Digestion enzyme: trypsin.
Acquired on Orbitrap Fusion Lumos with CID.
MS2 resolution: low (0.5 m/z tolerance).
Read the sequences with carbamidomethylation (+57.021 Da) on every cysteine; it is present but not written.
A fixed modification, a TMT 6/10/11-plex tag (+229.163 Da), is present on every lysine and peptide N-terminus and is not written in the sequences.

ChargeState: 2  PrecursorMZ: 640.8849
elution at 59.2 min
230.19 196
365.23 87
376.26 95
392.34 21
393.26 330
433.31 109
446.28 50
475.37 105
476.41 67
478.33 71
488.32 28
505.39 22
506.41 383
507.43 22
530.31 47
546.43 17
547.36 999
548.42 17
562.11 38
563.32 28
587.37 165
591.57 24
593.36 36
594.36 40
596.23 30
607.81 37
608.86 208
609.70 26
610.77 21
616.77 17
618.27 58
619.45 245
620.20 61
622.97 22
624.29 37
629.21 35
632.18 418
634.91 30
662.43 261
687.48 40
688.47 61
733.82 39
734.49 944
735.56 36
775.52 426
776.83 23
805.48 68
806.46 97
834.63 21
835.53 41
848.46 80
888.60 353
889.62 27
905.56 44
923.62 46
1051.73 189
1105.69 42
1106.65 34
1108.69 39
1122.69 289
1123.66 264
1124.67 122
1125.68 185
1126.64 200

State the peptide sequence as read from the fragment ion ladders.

The precursor at m/z 640.8849 with charge 2+ has a neutral mass of 1279.755 Da.

y ions, from the C-terminus, starting at water plus a proton (19.018):
y1 376.26: +357.24 = K(+229.16)
y2 433.31: +57.05 = G
y3 547.36: +114.05 = N
y4 662.43: +115.07 = D
y5 775.52: +113.09 = L/I
y6 888.60: +113.08 = L/I
Step from the last y ion to MH+: 392.16 = Y with the terminal +229.16

We read the b series from the N-terminus, starting from a proton (1.007):
b1 393.26: +392.25 = Y with the terminal +229.16
b2 506.41: +113.15 = L/I
b3 619.45: +113.04 = L/I
b4 734.49: +115.04 = D
b5 848.46: +113.97 = N
b6 905.56: +57.10 = G
From the last b ion up to MH+ less water: 357.19 = K(+229.16)

So the match is YILDNGK, and its mass works out to 1279.754 Da. Caveat: nothing in these steps tells L from I.

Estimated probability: 99%
Explained peaks: y1 (376.26), y2 (433.31), y3 (547.36), y4 (662.43), y5 (775.52), y6 (888.60), b1 (393.26), b2 (506.41), b3 (619.45), b4 (734.49), b5 (848.46), b6 (905.56), y3-NH3 (530.31), b2-H2O (488.32), a1 (365.23), a2 (478.33), a3 (591.57), precursor-H2O(2+) (632.18), b2 13C (507.43), y3 13C (548.42), b4 13C (735.56), y6 13C (889.62)